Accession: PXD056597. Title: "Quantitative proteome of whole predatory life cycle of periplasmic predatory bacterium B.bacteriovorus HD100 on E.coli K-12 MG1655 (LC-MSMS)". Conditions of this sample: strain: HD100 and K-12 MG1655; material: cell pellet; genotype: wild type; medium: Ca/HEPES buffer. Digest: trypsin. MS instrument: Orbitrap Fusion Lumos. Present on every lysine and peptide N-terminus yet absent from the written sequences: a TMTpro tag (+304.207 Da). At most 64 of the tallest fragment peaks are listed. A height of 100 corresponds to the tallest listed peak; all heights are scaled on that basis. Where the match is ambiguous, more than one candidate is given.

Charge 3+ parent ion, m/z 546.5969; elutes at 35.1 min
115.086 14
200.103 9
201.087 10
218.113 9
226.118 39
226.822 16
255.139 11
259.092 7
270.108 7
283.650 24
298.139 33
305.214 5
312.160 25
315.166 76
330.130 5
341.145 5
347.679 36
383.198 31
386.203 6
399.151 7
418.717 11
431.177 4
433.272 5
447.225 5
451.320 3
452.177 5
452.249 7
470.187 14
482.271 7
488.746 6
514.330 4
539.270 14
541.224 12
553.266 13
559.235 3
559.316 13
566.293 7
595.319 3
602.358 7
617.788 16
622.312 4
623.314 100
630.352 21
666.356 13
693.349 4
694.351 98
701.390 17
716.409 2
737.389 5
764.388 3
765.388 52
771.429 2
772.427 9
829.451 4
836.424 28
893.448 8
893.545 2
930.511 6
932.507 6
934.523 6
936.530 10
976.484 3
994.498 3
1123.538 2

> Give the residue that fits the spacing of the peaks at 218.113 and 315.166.
Peak-to-peak difference 97.053; matches proline (P), residue mass 97.053.

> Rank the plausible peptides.
M(ox)GGGAAAGTEEAPQA (0.99)

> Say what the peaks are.
y2 = 218.113, y3 = 315.166, y4 = 386.203, b1 = 452.249, b3 = 566.293, b4 = 623.314, b5 = 694.351, b6 = 765.388, b7 = 836.424, b8 = 893.448, b9 = 994.498, b10 = 1123.538, y2-H2O = 200.103, y2-NH3 = 201.087, y3-NH3 = 298.139, b4-CH4SO = 559.316, b5-CH4SO = 630.352, b6-CH4SO = 701.390, b7-CH4SO = 772.427, b8-CH4SO = 829.451, b9-H2O = 976.484, a4 = 595.319, a5 = 666.356, a6 = 737.389, int PQ = 226.118, int EE = 259.092, int EEA = 330.130, int TEEA = 431.177, cleaved tag = 305.214

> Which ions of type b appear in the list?
b1, b3, b4, b5, b6, b7, b8, b9 and b10.

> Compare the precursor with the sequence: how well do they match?
The error is +0.1 ppm, given a calculated m/z of 546.5969.

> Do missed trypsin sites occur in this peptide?
Zero.

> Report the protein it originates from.
Large ribosomal subunit protein uL10 (rplJ, Q6MJ05), residues 168 to 182.